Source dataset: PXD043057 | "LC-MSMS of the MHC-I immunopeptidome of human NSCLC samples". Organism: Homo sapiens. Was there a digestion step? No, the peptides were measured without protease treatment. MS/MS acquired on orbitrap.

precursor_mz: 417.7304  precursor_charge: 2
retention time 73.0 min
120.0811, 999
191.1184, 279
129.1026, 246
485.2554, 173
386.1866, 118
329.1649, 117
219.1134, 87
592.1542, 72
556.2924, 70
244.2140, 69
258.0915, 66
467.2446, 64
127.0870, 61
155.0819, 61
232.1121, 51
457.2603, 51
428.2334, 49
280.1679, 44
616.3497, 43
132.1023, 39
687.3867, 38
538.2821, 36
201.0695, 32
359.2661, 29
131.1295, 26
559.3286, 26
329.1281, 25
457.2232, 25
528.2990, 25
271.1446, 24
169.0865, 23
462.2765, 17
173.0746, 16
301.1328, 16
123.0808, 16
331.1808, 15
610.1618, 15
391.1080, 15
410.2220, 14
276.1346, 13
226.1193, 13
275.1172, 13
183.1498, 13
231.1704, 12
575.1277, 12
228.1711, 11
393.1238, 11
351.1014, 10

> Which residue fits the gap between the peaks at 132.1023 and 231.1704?
It works out to 99.0681, which fits valine (V) (residue mass 99.0684).

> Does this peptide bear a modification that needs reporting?
No, nothing to report.

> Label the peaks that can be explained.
[(132.1023, "y(1)"), (231.1704, "y(2)"), (359.2661, "y(3)"), (462.2765, "y(4)"), (559.3286, "y(5)"), (280.1679, "y(5)^2"), (616.3497, "y(6)"), (687.3867, "y(7)"), (219.1134, "b(2)"), (276.1346, "b(3)"), (191.1184, "a(2)"), (127.0870, "int GP-28"), (155.0819, "int GP"), (173.0746, "int PC-28"), (201.0695, "int PC"), (226.1193, "int AGP"), (228.1711, "int KV"), (232.1121, "int CK"), (258.0915, "int GPC"), (329.1281, "int AGPC"), (329.1649, "int PCK"), (331.1808, "int CKV"), (386.1866, "int GPCK"), (428.2334, "int PCKV"), (120.0811, "immonium F")]

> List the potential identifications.
FAGPCKVI
Probability correct: 99%

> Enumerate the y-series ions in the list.
y1, y2, y3, y4, y5, y6 and y7.

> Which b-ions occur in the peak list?
b2 and b3.

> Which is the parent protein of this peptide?
DNA-dependent protein kinase catalytic subunit (PRKDC, P78527), residues 369 to 376.